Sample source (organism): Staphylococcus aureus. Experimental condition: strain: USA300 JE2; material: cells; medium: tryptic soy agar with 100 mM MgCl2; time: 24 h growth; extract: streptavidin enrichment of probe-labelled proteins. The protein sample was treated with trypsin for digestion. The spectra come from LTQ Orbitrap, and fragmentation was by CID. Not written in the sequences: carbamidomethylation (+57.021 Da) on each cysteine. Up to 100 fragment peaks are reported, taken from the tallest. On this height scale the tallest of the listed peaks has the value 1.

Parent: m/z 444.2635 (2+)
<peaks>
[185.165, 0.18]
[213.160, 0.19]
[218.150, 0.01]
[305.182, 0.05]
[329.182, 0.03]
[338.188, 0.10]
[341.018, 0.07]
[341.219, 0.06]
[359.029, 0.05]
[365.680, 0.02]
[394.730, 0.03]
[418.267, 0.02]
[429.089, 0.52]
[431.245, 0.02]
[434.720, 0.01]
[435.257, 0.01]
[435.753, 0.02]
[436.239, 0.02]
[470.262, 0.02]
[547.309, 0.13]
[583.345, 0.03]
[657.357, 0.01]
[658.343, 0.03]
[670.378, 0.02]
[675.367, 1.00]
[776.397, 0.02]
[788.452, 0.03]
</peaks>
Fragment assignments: 218.150 is y2 +AK, 305.182 is y3 +S, 418.267 is y4 +L, 547.309 is y5 +E, 675.367 is y6 +Q, 338.188 is y6^2+, 788.452 is y7 +I, 394.730 is y7^2+, 213.160 is b2 +VI, 341.219 is b3 +Q, 470.262 is b4 +E, 583.345 is b5 +L, 670.378 is b6 +S, 657.357 is y6-H2O, 658.343 is y6-NH3, 329.182 is y6-H2O^2+, 185.165 is a2, 435.257 is prec-H2O^2+, 435.753 is prec-NH3^2+
Top hit: VIQELSAK, probability 99%
Monoisotopic mass: 886.5124 Da
Precursor error: +0.1 ppm
Share of listed intensity explained: 73%
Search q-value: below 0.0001
Source protein: Chaperone protein DnaK (dnaK, P45554)
Location: 564-571
Taxon: Staphylococcus aureus
Stretches of unproven order: A7-K8